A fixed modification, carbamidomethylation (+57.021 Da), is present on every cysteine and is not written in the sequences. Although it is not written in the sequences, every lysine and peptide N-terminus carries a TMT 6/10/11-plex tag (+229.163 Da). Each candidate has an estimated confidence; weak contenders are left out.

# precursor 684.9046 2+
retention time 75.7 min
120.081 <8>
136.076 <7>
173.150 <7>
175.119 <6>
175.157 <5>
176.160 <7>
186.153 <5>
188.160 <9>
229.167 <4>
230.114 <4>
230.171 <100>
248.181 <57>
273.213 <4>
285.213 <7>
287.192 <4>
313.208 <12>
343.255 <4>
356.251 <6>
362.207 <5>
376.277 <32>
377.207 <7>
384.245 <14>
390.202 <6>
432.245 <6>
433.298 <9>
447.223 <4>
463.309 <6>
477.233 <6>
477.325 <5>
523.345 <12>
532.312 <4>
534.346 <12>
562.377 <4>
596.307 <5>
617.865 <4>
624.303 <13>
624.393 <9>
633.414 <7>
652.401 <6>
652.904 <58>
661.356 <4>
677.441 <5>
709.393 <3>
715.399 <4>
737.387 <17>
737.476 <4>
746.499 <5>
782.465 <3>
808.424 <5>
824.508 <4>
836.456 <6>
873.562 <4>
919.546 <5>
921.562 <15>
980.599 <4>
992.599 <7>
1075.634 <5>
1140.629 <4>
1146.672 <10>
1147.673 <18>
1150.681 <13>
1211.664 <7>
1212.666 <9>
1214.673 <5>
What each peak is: 376.277 y1 +K, 523.345 y2 +F, 624.393 y3 +T, 737.476 y4 +L, 824.508 y5 +S, 921.562 y6 +P, 992.599 y7 +A, 377.207 b1 +M(+15.99), 384.245 b2-64, 782.465 b6-64, 652.904 p-64^2+, 120.081 F immonium, 230.171 intact tag
Likeliest peptide: M(+15.99)APSLTFK - 90%
Modifications: oxidation on M1
Elemental formula: C57[13C]8H107N11[15N]2O16S
Precursor mass error: +4.2 ppm
Bond coverage: 7 of 7
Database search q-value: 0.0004
Protein: Neurofibromin (Nf1, Q04690)
Position in protein: 462-469

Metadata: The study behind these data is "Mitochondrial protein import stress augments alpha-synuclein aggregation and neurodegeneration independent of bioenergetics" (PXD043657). Sampled organism(s): Mus musculus. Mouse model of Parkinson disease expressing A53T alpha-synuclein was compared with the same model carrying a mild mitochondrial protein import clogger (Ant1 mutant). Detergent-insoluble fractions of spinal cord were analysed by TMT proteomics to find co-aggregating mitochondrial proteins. Protein digestion was performed with trypsin. Which instrument? Orbitrap Fusion Lumos.